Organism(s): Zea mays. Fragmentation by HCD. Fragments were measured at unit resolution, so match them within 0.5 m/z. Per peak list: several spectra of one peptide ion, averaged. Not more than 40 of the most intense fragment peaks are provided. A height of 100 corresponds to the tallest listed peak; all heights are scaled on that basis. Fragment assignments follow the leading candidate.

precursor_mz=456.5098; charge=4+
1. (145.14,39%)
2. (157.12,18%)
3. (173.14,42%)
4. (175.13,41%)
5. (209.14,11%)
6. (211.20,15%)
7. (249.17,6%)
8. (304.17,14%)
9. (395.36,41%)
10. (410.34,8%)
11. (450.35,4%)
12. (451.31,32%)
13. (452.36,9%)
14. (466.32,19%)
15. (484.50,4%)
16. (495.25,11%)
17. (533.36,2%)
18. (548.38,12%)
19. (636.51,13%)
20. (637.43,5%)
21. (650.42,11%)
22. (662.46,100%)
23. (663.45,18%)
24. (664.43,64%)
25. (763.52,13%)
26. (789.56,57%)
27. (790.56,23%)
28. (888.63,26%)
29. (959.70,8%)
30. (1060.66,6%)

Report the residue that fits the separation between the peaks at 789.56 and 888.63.
The interval measures 99.07 and matches valine (V), residue mass 99.07.

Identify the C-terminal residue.
Residue: arginine (R).

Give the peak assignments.
- 175.13: y1 +R
- 304.17: y2 +E
- 451.31: y3 +F
- 789.56: y6 +KPI
- 395.36: y6(2+)
- 888.63: y7 +V
- 959.70: y8 +A
- 1060.66: y9 +T
- 664.43: b7
- 763.52: b8 +V
- 157.12: y1-H2O
- 466.32: a5
- 636.51: a7
- 452.36: y3 13C
- 790.56: y6 13C

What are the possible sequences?
GLDHAIGVTAVKPIFER (98%)

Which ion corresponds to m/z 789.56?
At m/z 789.56: y6, corresponding to the last 6 residues (KPIFER), charge 1+.

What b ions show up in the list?
b7 and b8.